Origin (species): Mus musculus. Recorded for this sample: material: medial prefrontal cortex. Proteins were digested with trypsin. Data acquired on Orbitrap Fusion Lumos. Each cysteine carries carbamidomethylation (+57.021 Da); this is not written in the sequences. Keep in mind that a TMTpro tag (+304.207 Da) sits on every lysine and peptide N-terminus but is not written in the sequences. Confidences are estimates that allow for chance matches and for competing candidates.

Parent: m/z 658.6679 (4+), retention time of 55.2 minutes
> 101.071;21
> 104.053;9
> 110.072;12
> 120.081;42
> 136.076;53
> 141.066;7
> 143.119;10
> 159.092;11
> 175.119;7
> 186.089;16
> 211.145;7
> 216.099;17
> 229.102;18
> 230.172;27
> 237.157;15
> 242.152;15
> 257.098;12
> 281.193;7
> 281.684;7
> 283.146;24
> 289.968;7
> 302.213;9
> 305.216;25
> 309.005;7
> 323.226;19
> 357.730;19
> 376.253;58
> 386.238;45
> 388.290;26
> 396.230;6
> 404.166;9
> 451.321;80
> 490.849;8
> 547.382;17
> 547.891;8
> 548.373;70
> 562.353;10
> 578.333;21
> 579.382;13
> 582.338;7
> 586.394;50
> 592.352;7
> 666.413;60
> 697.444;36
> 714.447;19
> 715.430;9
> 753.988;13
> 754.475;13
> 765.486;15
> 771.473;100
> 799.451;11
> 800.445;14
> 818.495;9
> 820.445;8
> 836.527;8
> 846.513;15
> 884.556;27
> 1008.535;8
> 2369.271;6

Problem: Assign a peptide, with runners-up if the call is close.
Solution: APLQGILQLGQDLKPK (0.99)

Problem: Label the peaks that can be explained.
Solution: {"101.07": "imm(Q)", "305.22": "cleaved tag", "376.25": "b1+", "451.32": "y1+", "490.85": "y3++", "547.38": "y4++", "548.37": "y2+", "586.39": "b3+", "697.44": "y7++", "714.45": "b4+", "753.99": "y8++", "771.47": "b5+", "884.56": "b6+"}